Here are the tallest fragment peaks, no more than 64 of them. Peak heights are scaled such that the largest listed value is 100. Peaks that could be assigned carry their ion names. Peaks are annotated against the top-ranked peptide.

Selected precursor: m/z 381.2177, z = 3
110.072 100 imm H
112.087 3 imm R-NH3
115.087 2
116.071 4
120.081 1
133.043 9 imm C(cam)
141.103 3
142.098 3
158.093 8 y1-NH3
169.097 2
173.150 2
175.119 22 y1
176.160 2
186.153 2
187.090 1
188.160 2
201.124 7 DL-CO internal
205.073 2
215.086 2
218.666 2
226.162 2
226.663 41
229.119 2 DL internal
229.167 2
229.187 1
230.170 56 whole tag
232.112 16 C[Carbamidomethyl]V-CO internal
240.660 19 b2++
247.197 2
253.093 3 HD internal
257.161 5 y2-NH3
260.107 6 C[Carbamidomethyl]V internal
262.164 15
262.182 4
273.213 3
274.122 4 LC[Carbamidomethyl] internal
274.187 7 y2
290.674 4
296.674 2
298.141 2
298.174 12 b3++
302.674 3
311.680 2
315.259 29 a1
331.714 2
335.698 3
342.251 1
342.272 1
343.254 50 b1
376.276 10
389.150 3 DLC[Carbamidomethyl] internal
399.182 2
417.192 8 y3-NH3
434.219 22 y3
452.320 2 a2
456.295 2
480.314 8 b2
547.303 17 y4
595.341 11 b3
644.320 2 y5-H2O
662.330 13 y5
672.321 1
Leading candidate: [TMT6plex]-IHDLC[Carbamidomethyl]VR (prob. 99%)
PTMs: a TMT 6/10/11-plex tag on the N-terminus and carbamidomethylation on C5
Observed mass: 1140.631 Da
Order not shown by the fragments: none

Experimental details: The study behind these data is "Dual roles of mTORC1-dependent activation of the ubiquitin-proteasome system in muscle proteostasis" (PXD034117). Sample organism: Mus musculus. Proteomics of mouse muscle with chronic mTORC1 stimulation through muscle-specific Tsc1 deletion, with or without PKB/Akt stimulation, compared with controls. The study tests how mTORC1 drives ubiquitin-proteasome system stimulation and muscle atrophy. Recorded for this sample: material: skeletal muscle. Proteolytic enzyme: trypsin. Measured on Q Exactive HF.